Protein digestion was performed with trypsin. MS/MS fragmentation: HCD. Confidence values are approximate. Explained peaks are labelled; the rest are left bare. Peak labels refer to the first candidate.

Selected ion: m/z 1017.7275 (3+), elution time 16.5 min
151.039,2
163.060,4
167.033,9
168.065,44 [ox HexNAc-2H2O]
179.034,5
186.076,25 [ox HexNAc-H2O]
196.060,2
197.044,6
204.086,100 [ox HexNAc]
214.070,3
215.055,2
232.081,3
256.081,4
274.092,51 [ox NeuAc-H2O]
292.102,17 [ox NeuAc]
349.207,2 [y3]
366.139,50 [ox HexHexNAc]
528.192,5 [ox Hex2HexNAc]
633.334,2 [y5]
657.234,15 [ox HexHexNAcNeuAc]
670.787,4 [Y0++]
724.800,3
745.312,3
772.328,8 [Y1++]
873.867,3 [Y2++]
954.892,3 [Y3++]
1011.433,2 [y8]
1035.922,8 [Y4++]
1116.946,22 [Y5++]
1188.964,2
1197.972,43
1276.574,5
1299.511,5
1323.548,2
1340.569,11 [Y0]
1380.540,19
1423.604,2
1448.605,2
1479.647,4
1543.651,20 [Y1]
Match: N(+1710.60)GSAAM(+15.99)C(+57.02)HFTTK (confidence 90%)
Elemental formula: C119H191N21O67S2
Precursor mass error: -0.6 ppm
Backbone bonds with an ion: 3 of 11
Measured neutral mass: 3050.161 Da
Order not shown by the fragments: N1-A4, A5-C7, H8-F9, T10-K12